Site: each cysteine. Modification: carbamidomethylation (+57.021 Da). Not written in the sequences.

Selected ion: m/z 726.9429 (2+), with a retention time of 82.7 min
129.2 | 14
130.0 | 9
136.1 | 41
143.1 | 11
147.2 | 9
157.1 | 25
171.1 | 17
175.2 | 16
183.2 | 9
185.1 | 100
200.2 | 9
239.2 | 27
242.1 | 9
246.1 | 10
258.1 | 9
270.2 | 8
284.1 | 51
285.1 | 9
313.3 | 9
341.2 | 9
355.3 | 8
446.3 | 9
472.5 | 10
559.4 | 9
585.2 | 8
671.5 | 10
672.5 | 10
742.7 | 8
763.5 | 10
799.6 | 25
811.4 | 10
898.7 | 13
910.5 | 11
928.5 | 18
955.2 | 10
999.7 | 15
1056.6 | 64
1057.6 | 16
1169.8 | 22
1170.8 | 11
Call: IAVIGAEGAAQLLVK
Chance of being right: 99%
PTMs: none; Formula: C66H117N17O19; Monoisotopic mass: 1451.8712 Da; Mass error: +0.1 ppm; Intensity explained: 61%; Cleavages seen: 11 of 14; Protein match: Propionyl-CoA carboxylase beta chain (MSMEG_6391, A0R616); Taxon: Mycolicibacterium smegmatis; Neutral mass: 1451.871 Da; Order not shown by the fragments: I1-A2, A10-Q11
Fragment annotation:
- y1-H2O, 129.2
- y1, 147.2
- a2, 157.1
- b2, 185.1
- y2, 246.1
- b3, 284.1
- y3-H2O, 341.2
- y4, 472.5
- y6, 671.5
- y7, 742.7
- y8, 799.6
- y9-H2O, 910.5
- y9, 928.5
- y10, 999.7
- y11, 1056.6
- y11 13C, 1057.6
- y12, 1169.8
- y12 13C, 1170.8

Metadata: Sample source (organism): Mycolicibacterium smegmatis. Sample conditions: material: whole cells; medium: Middlebrook 7H9; time: mid-exponential phase (OD600 0.8); genotype: nagA deletion mutant. Protease: trypsin. Run on Orbitrap Fusion. The fragment scans are low resolution (about ±0.5 m/z).